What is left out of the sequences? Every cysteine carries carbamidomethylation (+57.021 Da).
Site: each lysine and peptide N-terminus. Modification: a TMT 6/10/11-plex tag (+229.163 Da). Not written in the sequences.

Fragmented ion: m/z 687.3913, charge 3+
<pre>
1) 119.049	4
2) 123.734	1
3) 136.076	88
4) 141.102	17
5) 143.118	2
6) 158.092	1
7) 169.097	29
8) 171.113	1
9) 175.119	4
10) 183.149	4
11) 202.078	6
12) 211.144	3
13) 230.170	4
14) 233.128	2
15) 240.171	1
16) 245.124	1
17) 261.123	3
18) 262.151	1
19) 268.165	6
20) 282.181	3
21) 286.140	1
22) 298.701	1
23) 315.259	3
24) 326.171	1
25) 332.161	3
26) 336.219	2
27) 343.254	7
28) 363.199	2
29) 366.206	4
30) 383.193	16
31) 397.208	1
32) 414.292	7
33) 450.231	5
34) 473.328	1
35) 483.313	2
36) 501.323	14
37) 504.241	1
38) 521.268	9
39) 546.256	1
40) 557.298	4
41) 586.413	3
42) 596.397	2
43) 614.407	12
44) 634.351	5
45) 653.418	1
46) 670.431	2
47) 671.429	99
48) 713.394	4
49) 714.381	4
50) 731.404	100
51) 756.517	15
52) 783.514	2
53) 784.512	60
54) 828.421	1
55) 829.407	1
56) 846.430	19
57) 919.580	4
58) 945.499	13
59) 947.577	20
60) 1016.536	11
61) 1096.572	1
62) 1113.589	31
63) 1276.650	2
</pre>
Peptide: IASLGIYPAVDPLASTSR
Estimated confidence: confident
Close rivals: -
Modified residues: only the fixed ones | Elemental formula: C90[13C]4H155N22[15N]O28 | Precursor mass error: +0.2 ppm | Explained intensity: 97% | Cleavages seen: 17 of 17
Peak labels:
<pre>
1) 119.049	4 ?
2) 123.734	1 ?
3) 136.076	88 immonium Y
4) 141.102	17 int(PA-CO)
5) 143.118	2 int(LG-CO)
6) 158.092	1 y1-NH3
7) 169.097	29 int(PA)
8) 171.113	1 int(LG)
9) 175.119	4 y1
10) 183.149	4 int(PL-CO)
11) 202.078	6 ?
12) 211.144	3 int(PL)
13) 230.170	4 cleaved tag
14) 233.128	2 int(YP-CO)
15) 240.171	1 ?
16) 245.124	1 y2-NH3
17) 261.123	3 int(YP)
18) 262.151	1 y2
19) 268.165	6 int(PAV)
20) 282.181	3 int(PLA)
21) 286.140	1 int(AVD)
22) 298.701	1 ?
23) 315.259	3 a1
24) 326.171	1 int(DPL)
25) 332.161	3 int(YPA)
26) 336.219	2 ?
27) 343.254	7 b1
28) 363.199	2 y3
29) 366.206	4 y7(2+)
30) 383.193	16 int(PAVD)
31) 397.208	1 int(DPLA)
32) 414.292	7 b2
33) 450.231	5 y4
34) 473.328	1 a3
35) 483.313	2 b3-H2O
36) 501.323	14 b3
37) 504.241	1 y5-NH3
38) 521.268	9 y5
39) 546.256	1 ?
40) 557.298	4 y11(2+)
41) 586.413	3 a4
42) 596.397	2 b4-H2O
43) 614.407	12 b4
44) 634.351	5 y6
45) 653.418	1 b5-H2O
46) 670.431	2 ?
47) 671.429	99 b5
48) 713.394	4 y7-H2O
49) 714.381	4 y7-NH3
50) 731.404	100 y7
51) 756.517	15 a6
52) 783.514	2 ?
53) 784.512	60 b6
54) 828.421	1 y8-H2O
55) 829.407	1 y8-NH3
56) 846.430	19 y8
57) 919.580	4 a7
58) 945.499	13 y9
59) 947.577	20 b7
60) 1016.536	11 y10
61) 1096.572	1 y11-NH3
62) 1113.589	31 y11
63) 1276.650	2 y12
</pre>

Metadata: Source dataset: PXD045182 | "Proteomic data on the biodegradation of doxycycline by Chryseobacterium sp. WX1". The biological material was derived from Chryseobacterium sp. P567. The sample: strain: WX1; material: cells; time: 24 h; medium: doxycycline degradation medium. The digest was prepared with trypsin. Spectra were recorded on Orbitrap Exploris 480 using HCD fragmentation.